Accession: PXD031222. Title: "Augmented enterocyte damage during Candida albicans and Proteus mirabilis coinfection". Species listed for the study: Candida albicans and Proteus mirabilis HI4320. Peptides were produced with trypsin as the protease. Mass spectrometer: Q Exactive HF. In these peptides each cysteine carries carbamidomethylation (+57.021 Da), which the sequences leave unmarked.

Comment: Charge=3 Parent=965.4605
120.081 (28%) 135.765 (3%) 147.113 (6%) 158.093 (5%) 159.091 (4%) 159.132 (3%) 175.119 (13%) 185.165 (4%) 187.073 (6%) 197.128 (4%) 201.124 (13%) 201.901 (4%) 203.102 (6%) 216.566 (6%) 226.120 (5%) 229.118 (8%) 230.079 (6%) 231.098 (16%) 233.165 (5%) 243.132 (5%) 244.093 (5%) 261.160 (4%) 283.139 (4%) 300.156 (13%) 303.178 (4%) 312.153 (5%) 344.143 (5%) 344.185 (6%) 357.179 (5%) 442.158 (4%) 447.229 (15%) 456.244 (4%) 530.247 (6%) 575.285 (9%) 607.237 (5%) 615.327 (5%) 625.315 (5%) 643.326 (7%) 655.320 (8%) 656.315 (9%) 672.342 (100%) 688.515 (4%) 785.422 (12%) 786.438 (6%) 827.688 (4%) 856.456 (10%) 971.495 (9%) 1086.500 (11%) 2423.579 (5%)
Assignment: TELEGIFNDETFLADLDDALPQGSQR
Probability: 99%
Other possibilities: n/a
Precursor mass error: -0.7 ppm; Intensity explained: 78%; Taxon: Proteus mirabilis; Measured neutral mass: 2893.360 Da; Residues the ladder does not order: T1-E2, E4-G5, F7-L16, G23-S24
Peak labels:
175.119 y1 +R
303.178 y2 +Q
447.229 y4 +GS
575.285 y5 +Q
672.342 y6 +P
785.422 y7 +L
856.456 y8 +A
971.495 y9 +D
1086.500 y10 +D
231.098 b2 +TE
344.185 b3 +L
530.247 b5 +EG
643.326 b6 +I
158.093 y1-17
655.320 y6-17
625.315 b6-18
203.102 a2
187.073 internal EG
201.124 internal DL-28
226.120 internal PQ
229.118 internal DL
230.079 internal ND
233.165 internal IF-28
243.132 internal EL
261.160 internal IF
283.139 internal PQG
300.156 internal LEG
344.143 internal DLD
120.081 immonium F